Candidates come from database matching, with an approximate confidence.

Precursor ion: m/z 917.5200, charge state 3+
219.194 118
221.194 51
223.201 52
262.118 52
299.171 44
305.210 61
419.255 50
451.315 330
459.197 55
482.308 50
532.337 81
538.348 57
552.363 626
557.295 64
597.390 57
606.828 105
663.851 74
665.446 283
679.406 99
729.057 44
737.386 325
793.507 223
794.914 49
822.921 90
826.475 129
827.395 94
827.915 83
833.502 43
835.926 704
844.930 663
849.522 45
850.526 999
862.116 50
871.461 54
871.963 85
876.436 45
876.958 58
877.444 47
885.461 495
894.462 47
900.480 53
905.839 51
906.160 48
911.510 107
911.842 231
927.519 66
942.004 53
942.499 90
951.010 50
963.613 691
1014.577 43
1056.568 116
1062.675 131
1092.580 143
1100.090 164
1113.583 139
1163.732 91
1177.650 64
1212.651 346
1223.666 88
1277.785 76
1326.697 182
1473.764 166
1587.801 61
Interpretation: (+304.21)-NLFFTEGVNFNTVLGQLTK(+304.21) 99%
Modified residues: an iTRAQ 8-plex tag on the N-terminus and an iTRAQ 8-plex tag on K19; Formula: C113[13C]14H200N30[15N]2O35; Theoretical neutral mass: 2749.5264 Da; Intensity explained: 54%; Cleavages seen: 18 of 18; Source protein: Uncharacterized protein (PTTT1_LOCUS39144, A0A8J9X7U2); Location: 28-46; Species: Phaeodactylum tricornutum; Observed mass: 2749.538 Da
Marked peaks: 262.118 (internal NF); 299.171 (internal LGQ); 305.210 (cleaved tag); 419.255 (b1); 451.315 (y1); 482.308 (y6 2+); 532.337 (b2); 552.363 (y2); 665.446 (y3); 679.406 (b3); 793.507 (y4); 826.475 (b4); 833.502 (y5-NH3); 850.526 (y5); 911.510 (prec-H2O 3+); 911.842 (prec-NH3 3+); 927.519 (b5); 963.613 (y6); 1056.568 (b6); 1062.675 (y7); 1113.583 (b7); 1163.732 (y8); 1212.651 (b8); 1326.697 (b9); 1473.764 (b10); 1587.801 (b11)

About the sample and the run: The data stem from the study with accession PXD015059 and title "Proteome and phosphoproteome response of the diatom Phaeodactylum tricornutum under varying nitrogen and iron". Organism: Phaeodactylum tricornutum. Sample details: material: cells. Digestion was done with trypsin. Spectra were acquired on LTQ Orbitrap Velos.